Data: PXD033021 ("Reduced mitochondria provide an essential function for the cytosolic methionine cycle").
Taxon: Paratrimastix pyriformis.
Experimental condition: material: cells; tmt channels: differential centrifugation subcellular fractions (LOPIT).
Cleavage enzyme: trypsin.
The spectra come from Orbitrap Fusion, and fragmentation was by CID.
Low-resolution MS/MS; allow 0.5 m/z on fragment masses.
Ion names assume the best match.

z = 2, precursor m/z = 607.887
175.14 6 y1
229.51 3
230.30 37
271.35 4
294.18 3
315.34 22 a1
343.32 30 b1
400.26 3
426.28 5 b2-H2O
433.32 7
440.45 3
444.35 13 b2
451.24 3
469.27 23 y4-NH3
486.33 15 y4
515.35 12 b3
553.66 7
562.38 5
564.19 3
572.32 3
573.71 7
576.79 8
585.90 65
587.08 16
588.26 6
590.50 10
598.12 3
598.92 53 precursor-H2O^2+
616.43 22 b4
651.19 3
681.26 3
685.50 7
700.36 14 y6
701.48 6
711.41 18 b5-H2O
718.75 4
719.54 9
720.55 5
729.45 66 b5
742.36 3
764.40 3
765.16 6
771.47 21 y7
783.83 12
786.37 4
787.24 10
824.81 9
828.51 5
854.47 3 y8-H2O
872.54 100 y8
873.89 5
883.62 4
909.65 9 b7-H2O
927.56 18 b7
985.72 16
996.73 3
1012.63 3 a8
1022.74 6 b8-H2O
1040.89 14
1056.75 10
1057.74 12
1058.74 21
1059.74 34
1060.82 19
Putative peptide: (+229.16)-ITATLPTLR
Confidence in the match: 99%
Lower-ranked matches: nothing close
Molecular formula: C52[13C]4H100N13[15N]O15
Calculated mass: 1213.7597 Da
Explained intensity: 52%
Backbone bonds with an ion: 7 of 8
From protein: Phosphoglycerate kinase (PGK, A0SNX2)
Residues: 37-45
Order taken from the database: P6-T7